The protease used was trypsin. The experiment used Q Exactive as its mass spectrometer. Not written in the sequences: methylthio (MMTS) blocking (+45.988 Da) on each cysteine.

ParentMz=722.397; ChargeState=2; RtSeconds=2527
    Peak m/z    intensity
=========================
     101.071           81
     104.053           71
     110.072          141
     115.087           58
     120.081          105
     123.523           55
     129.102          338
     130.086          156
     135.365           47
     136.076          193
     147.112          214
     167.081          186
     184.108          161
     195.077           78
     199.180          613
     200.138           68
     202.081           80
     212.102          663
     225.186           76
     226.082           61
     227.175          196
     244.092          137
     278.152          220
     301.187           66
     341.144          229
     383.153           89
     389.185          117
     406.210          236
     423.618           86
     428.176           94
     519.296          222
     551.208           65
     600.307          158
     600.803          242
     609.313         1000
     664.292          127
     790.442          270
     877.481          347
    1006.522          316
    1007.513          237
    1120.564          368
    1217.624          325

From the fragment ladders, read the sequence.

Precursor m/z 722.397 at 2+ works out to 1442.779 Da neutral mass.

From the C-terminus, the y series, with water plus one proton (19.018) as its origin:
y1 147.112: +128.094 = K
y2 278.152: +131.040 = M
y3 406.210: +128.058 = Q
y4 519.296: +113.086 = L/I
y? 790.442: +271.146 = tentatively D + R, order unknown
y? 877.481: +87.039 = S
y? 1006.522: +129.041 = E
y? 1120.564: +114.042 = N
y? 1217.624: +97.060 = P
Between the last y ion and the whole peptide (MH+): 226.16 = a mass that would fit L/I + L/I

These singly charged ions give only part of the sequence: [gap 226.16]PNES[gap 271.146]LQMK. L is written for L/I.

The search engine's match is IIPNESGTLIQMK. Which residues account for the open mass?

II accounts for the 226.16 gap (calc. 226.168).
GTL accounts for the 271.146 gap (calc. 271.153).
Whole peptide: calculated 1442.780 Da, measured 1442.779.

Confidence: 0.99
Assignments: 147.112: y1, 278.152: y2, 406.210: y3, 519.296: y4, 790.442: y7, 877.481: y8, 1006.522: y9, 1120.564: y10, 1217.624: y11, 609.313: y11²⁺, 227.175: b2, 129.102: y1-H2O, 130.086: y1-NH3, 389.185: y3-NH3, 600.307: y11-H2O²⁺, 600.803: y11-NH3²⁺, 199.180: a2, 184.108: internal PN-CO, 212.102: internal PN, 226.082: internal NE-H2O, 244.092: internal NE, 341.144: internal PNE, 428.176: internal PNES, 101.071: imm. Q, 104.053: imm. M